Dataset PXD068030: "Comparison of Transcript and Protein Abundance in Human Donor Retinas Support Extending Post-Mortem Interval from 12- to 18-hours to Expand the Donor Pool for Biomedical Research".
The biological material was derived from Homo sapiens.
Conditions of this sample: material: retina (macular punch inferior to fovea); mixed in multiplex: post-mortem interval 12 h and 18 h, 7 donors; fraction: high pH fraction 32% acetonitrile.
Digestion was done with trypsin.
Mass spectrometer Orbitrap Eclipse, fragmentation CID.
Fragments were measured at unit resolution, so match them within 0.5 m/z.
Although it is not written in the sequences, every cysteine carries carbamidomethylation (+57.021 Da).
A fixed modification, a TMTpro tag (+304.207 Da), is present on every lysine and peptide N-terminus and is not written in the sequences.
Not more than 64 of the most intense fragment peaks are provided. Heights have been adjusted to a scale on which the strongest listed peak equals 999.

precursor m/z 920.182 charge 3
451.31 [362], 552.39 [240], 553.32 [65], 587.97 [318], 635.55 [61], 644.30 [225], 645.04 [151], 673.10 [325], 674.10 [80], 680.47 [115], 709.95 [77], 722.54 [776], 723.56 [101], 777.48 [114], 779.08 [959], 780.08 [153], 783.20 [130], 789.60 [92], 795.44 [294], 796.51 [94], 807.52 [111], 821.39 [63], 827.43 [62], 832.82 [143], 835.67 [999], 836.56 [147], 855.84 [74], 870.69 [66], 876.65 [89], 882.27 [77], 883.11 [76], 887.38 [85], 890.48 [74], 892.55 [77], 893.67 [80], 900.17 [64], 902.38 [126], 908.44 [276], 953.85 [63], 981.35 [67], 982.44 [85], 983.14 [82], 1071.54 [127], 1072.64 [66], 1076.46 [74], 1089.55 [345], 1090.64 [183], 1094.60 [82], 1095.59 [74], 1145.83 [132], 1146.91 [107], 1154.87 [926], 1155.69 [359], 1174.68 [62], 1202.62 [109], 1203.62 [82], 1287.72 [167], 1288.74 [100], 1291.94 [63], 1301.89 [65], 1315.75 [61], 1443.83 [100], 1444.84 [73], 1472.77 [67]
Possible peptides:
1. VANAESLNAIGVLIYMDQTK (confidence 0.99)
Protein: Transferrin receptor protein 1 (TFRC, P02786)
Protein positions: 268-287
What each peak is: 451.31 is y_1, 552.39 is y_2, 553.32 is y_2 13C, 587.97 is b_9(2+), 635.55 is b_10-H2O(2+), 644.30 is b_10(2+), 673.10 is b_11(2+), 680.47 is y_3, 722.54 is b_12(2+), 777.48 is y_4-H2O, 779.08 is b_13(2+), 795.44 is y_4, 796.51 is y_4 13C, 835.67 is b_14(2+), 876.65 is y_13-H2O(2+) or b_6, 908.44 is y_5-H2O, 982.44 is b_16(2+), 1071.54 is y_6-H2O, 1072.64 is y_6-H2O 13C, 1089.55 is y_6, 1090.64 is y_6 13C, 1145.83 is b_19-H2O(2+), 1154.87 is b_19(2+), 1174.68 is b_9, 1202.62 is y_7, 1203.62 is y_7 13C, 1287.72 is b_10, 1288.74 is b_10 13C, 1315.75 is y_8, 1443.83 is b_12, 1444.84 is b_12 13C